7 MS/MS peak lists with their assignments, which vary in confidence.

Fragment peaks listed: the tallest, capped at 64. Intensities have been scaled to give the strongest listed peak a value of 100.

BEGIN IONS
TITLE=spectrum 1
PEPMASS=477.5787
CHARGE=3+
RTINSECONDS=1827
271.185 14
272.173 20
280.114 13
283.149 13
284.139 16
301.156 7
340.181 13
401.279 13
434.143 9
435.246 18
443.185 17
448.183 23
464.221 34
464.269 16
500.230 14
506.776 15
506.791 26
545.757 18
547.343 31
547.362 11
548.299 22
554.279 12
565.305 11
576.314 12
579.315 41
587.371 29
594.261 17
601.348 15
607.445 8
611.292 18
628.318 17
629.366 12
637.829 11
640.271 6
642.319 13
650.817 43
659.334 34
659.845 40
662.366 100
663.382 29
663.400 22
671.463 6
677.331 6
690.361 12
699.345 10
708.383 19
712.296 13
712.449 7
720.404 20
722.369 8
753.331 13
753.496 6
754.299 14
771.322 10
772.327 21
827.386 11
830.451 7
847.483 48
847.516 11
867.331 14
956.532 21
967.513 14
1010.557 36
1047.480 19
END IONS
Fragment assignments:
272.173,y2
547.343,y4
662.366,y5
847.483,y6
1010.557,y7
579.315,y8^2
659.334,y9^2
830.451,y6-17
650.817,y9-17^2
464.221,int(YK[+57.0215]D)
611.292,int(FYK[+57.0215]D)
Putative IDs: {"IC[+57.0215]FYK[+57.0215]DFKPR": "75%", "something unlisted": "25%"}

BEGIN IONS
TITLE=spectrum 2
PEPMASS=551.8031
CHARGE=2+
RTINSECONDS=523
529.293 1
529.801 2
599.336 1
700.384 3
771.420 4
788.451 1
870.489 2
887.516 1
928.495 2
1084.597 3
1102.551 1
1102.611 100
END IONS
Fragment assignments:
788.451,y7
887.516,y8
700.384,b7
928.495,b9
599.336,y5-17
771.420,y7-17
870.489,y8-17
Putative IDs: {"[+57.0215]-GTVATGRVER": "35%", "something unlisted": "65%"}

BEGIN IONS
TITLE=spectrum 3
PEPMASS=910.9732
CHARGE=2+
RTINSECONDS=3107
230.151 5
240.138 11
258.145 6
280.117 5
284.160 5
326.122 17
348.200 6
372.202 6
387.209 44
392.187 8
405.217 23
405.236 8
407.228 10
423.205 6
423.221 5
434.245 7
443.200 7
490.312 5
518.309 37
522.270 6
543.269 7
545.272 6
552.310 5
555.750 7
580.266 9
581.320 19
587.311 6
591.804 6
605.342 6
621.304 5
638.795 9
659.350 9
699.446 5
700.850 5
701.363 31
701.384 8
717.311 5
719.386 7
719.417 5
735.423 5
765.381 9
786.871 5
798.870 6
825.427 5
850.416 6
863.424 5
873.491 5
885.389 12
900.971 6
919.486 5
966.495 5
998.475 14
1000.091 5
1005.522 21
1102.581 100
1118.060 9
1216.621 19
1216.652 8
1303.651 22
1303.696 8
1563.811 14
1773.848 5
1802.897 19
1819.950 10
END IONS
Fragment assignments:
434.245,y3
581.320,y4
1005.522,y8
1102.581,y9
1216.621,y10
1303.651,y11
1563.811,y13
258.145,b2
405.217,b3
518.309,b4
605.342,b5
719.386,b6
240.138,b2-18
387.209,b3-18
701.363,b6-18
230.151,a2
423.205,int(NPPN)
522.270,int(PPNNV)
Putative IDs: {"[+57.0215]-VTFISNPPNNVFTWK": "70%", "something unlisted": "30%"}

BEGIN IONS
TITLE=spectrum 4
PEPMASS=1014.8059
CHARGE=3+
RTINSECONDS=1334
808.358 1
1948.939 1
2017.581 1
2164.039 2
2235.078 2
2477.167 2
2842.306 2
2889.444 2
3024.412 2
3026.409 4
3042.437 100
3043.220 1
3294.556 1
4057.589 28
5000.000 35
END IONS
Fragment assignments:
1948.939,y18
2164.039,y20
2235.078,y21
2477.167,y23
2842.306,y26
808.358,b7
3042.437,prec
Putative IDs: {"SLDSYNQASQTTVTGQAHDQQVQN[+0.9840]GHAR": "40%", "something unlisted": "60%"}

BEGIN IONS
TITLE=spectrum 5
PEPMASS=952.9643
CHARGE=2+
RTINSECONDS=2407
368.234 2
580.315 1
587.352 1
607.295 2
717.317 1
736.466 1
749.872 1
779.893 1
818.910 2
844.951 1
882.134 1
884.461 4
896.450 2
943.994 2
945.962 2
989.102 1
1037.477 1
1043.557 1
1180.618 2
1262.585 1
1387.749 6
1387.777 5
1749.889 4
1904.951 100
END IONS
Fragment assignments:
368.234,y3
580.315,y5
1749.889,b15
Putative IDs: {"LYFDSVGHYSRPDVLH": "40%", "something unlisted": "60%"}

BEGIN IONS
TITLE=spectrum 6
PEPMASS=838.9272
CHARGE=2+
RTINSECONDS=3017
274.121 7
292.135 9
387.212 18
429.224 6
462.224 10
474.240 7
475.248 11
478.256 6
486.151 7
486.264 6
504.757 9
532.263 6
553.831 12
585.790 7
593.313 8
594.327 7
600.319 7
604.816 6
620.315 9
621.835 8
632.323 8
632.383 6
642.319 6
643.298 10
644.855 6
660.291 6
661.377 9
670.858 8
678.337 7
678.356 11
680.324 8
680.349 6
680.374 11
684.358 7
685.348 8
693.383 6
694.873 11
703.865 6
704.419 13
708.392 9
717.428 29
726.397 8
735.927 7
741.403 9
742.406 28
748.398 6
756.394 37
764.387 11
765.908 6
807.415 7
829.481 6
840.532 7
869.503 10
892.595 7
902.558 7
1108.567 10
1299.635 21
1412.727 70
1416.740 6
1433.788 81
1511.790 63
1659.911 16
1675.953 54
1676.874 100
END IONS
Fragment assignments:
741.403,y6
869.503,y7
593.313,y10^2
693.383,y12^2
292.135,b2
620.315,b5
585.790,b10^2
1299.635,b11
1412.727,b12
1511.790,b13
756.394,b13^2
684.358,y12-18^2
274.121,b2-18
387.212,b3-18
474.240,b4-18
1676.874,prec
Putative IDs: {"[+57.0215]-FSLSQGMKPHELVF": "70%", "something unlisted": "30%"}

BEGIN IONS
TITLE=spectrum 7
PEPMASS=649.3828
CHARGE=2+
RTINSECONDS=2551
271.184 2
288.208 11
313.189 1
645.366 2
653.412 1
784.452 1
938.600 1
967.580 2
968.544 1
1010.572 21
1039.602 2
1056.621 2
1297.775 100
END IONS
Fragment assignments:
288.208,y2
645.366,y5
1056.621,y9
313.189,b3
653.412,b6
1010.572,b9
271.184,y2-17
967.580,y8-18
968.544,y8-17
1039.602,y9-17
1297.775,prec
Putative IDs: {"[+57.0215]-ALAALRLEDLR": "40%", "something unlisted": "60%"}

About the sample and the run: Derived from Arabidopsis thaliana. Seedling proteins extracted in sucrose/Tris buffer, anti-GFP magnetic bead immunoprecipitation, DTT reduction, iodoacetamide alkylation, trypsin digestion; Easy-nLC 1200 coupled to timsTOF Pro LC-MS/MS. Sample details: material: seedlings; time: 10 days; extract: anti-GFP immunoprecipitation. Enzyme: trypsin. Mass spectrometer: timsTOF Pro. Fragmentation method: CID.